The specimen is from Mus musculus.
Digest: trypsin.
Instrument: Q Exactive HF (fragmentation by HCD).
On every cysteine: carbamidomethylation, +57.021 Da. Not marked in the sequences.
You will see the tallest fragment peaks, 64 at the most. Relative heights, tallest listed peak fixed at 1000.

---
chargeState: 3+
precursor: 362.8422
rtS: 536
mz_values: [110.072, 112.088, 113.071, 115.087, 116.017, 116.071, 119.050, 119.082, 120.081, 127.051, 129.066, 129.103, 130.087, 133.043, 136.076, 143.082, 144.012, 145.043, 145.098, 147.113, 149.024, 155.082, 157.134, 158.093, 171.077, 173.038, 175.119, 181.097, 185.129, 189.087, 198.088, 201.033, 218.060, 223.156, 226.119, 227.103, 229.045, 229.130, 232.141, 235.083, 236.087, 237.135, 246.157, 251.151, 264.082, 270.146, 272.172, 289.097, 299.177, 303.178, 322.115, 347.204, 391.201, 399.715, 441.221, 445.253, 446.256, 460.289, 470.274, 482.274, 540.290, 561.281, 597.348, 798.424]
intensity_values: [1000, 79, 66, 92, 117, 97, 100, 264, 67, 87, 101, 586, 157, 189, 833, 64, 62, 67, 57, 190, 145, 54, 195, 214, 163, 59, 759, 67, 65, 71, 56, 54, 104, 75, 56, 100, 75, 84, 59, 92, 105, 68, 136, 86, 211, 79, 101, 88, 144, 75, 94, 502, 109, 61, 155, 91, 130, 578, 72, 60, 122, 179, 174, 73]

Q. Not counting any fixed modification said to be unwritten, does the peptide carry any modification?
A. None to report.

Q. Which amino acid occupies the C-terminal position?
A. Arginine, R.

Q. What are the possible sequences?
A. CGASNHLTAR
Confidence: 0.99

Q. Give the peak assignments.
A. imm H 110.072; y1 175.119; y4 460.289; y3 347.204; y1-NH3 158.093; a1 133.043; y5 597.348; y5++ 299.177; y2 246.157; y7-NH3++ 391.201; b2 218.060; int(GA) 129.066; b3 289.097; int(HL) 251.151; y2-NH3 229.130; imm R-NH3 112.088; int(HL-CO) 223.156; y7 798.424; y7++ 399.715

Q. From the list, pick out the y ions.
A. y1, y2, y3, y4, y5 and y7.

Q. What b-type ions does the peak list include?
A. b2 and b3.

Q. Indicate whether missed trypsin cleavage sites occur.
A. No missed cleavages.